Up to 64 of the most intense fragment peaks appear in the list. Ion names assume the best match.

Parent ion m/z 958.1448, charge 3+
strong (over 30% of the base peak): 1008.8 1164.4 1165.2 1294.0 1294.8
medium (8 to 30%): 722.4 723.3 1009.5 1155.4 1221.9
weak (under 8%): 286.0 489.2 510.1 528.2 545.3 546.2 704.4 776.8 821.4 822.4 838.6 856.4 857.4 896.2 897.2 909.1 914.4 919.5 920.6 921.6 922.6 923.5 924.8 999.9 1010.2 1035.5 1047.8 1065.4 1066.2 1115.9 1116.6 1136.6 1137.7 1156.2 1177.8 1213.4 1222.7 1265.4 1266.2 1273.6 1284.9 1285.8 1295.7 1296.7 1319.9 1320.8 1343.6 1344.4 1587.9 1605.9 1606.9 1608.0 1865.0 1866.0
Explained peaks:
545.3,b(5)
704.4,y(6)-H2O
722.4,y(6)
723.3,y(6) M+1
821.4,y(7)
822.4,y(7) M+1
856.4,b(8)
919.5,b(17)++
920.6,y(8)
921.6,y(8) M+1
1008.8,y(18)++
1035.5,y(9)
1136.6,y(10)
1137.7,y(10) M+1
1155.4,y(21)-H2O++
1164.4,y(21)++
1221.9,y(22)++
1273.6,y(11)
1294.0,y(24)++
Assignment: WVGSDPTLPAFLLN[Deamidated]SHTDVVPFEDSK
Estimated confidence: uncertain, 55%
Observed mass: 2871.413 Da

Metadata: The sample analysed here came from Arabidopsis thaliana. Sample conditions: strain: Col-0; material: whole seedlings; genotype: overexpression of GFP-ΔMRF7 (lacking DUF593); treatment: GFP-Trap pull-down; time: 2 weeks; medium: half-strength MS agar; extract: GFP-Trap co-immunoprecipitate, in-gel trypsin digest. Digestion: trypsin. Instrument = LTQ Orbitrap Velos; fragmentation = CID. MS2 resolution: low (0.5 m/z tolerance).